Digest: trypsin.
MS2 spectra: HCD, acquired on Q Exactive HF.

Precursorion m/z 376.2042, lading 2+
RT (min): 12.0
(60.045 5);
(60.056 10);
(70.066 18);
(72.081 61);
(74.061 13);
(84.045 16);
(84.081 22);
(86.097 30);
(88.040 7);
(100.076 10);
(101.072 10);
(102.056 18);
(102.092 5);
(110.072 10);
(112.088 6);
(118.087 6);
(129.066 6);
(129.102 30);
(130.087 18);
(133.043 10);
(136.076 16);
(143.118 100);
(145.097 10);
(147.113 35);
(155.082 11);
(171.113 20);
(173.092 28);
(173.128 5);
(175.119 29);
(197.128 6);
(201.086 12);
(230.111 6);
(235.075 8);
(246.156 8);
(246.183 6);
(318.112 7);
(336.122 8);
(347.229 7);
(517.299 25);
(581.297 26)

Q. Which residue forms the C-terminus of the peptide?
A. K = lysine.

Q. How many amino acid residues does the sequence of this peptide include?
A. Peptide length = 7 residues.

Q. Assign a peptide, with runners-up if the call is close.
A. AVSM(ox)TVK
Match probability: 0.85
Lower-ranked matches: AVDGYVK (0.10)

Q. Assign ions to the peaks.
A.
143.118 → a2
72.081 → Imm-V
147.113 → y1
129.102 → y1-H2O
581.297 → y5
517.299 → y5-CH4SO
84.081 → Imm-K-NH3
171.113 → b2
130.087 → y1-NH3
74.061 → Imm-T
336.122 → internal SM(ox)T
318.112 → internal SM(ox)T-H2O
347.229 → y3
246.183 → y2
60.045 → Imm-S